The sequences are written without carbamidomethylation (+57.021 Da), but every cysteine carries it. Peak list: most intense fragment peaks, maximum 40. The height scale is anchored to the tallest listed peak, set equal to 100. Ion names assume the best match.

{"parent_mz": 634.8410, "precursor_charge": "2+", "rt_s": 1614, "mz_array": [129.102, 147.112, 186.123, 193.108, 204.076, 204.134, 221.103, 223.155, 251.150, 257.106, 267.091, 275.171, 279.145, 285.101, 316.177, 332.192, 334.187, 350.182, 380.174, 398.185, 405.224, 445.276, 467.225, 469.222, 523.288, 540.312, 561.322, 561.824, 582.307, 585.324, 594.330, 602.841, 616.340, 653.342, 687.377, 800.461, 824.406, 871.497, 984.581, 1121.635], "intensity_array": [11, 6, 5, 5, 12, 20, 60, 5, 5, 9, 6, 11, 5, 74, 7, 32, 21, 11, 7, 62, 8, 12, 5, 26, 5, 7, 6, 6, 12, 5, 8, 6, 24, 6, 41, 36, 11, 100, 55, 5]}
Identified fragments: 129.102 -> y1-H2O, 147.112 -> y1, 186.123 -> y2-H2O, 204.134 -> y2, 221.103 -> b2-CH4SO, 223.155 -> internal HI-CO, 251.150 -> internal HI, 257.106 -> a2, 267.091 -> b2-H2O, 275.171 -> y3, 285.101 -> b2, 332.192 -> y4, 334.187 -> b3-CH4SO, 380.174 -> b3-H2O, 398.185 -> b3, 405.224 -> b4-CH4SO, 445.276 -> y5, 469.222 -> b4, 561.322 -> y12 2+, 561.824 -> y12 2+ isotope, 582.307 -> b5, 602.841 -> prec-CH4SO 2+, 616.340 -> y7, 653.342 -> b6, 687.377 -> y8, 800.461 -> y9, 824.406 -> b8, 871.497 -> y10, 984.581 -> y11, 1121.635 -> y12
Peptide: M[Oxidation]HIAIAGNIGAGK, almost certain, 99%
Modifications: oxidation on M1
Molecular formula: C54H93N17O16S
Source protein: Deoxynucleoside kinase (Fjoh_1482, A5FJV2)
Residues: 1-13
Precursor neutral mass: 1267.667 Da

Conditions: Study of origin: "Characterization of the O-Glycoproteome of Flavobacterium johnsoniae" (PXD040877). Sample species: Flavobacterium johnsoniae UW101. Sample details: strain: UW101; extract: SDS-PAGE gel bands, trypsin digest. The proteins underwent trypsin digestion. Measured on Orbitrap Fusion Lumos.